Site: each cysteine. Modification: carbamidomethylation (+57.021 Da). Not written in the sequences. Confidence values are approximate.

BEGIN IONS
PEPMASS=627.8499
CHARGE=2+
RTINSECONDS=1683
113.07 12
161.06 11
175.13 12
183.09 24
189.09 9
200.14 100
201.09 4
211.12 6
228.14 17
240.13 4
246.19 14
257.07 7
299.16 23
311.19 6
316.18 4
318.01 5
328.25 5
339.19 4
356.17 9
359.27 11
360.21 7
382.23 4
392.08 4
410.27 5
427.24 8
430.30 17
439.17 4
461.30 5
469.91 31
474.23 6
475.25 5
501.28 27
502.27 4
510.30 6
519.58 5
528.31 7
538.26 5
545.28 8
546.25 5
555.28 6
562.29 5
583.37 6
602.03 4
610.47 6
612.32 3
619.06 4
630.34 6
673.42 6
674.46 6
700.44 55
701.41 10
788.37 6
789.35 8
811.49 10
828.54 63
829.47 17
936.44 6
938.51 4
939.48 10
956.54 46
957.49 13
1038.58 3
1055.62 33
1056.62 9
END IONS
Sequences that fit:
1. AQVQQAQAALAR (prob. 0.99)
Explained intensity: 70%
Bond coverage: 9 of 11
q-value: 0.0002
Measured neutral mass: 1253.685 Da
Peak identities:
  175.13 y1
  183.09 b2-NH3
  200.14 b2
  228.14 y2-H2O
  246.19 y2
  299.16 b3
  359.27 y3
  410.27 b4-NH3
  427.24 b4
  430.30 y4
  501.28 y5
  502.27 y5 iso1
  528.31 y10(2+)
  538.26 b5-NH3
  555.28 b5
  612.32 y6-NH3
  619.06 precursor-H2O(2+)
  700.44 y7
  701.41 y7 iso1
  811.49 y8-NH3
  828.54 y8
  829.47 y8 iso1
  938.51 y9-H2O
  939.48 y9-NH3
  956.54 y9
  957.49 y9 iso1
  1038.58 y10-NH3
  1055.62 y10
  1056.62 y10 iso1

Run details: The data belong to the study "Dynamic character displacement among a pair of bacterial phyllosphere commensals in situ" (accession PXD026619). The study's record names Rhizobium sp. Leaf68 and Sphingomonas sp. Leaf257. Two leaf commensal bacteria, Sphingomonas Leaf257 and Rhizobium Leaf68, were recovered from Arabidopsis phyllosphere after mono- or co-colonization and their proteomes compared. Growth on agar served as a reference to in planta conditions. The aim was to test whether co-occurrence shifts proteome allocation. Digestion of the proteins employed trypsin. Acquisition: HCD on Orbitrap Fusion. The fragment scans are low resolution (about ±0.5 m/z).